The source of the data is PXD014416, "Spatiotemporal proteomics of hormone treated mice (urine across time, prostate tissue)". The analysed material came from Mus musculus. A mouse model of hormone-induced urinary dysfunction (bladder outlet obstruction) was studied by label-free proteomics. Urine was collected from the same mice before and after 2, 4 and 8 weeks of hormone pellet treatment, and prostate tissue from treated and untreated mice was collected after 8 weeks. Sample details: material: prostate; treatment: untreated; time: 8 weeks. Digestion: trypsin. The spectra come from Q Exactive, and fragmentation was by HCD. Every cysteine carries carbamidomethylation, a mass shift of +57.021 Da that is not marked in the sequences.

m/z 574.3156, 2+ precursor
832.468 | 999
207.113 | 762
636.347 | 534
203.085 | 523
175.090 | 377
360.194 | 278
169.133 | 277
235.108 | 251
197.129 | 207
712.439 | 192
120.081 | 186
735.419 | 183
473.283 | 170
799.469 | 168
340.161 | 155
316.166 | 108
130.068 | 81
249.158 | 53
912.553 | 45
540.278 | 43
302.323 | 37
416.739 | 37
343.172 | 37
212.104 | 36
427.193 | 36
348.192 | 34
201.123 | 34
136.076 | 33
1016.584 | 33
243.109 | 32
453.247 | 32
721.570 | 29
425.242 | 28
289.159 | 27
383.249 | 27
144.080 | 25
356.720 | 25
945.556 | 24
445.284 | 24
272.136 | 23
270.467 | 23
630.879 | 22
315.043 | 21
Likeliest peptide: MALKQISSNR
Estimated confidence: fairly high
Modified residues: none; Chemical formula: C47H86N16O15S; Precursor mass error: -1.1 ppm; Matched intensity: 37%; Protein match: S-formylglutathione hydrolase (Esd, Q9R0P3); Protein positions: 1-10; Species: Mus musculus; Neutral mass: 1146.617 Da; Residues whose order the peaks leave open: K4-S8, N9-R10
Peak labels:
289.16	y2
832.47	y7
416.74	y7++
945.56	y8
473.28	y8++
1016.58	y9
203.09	b2
316.17	b3
272.14	y2-NH3
175.09	a2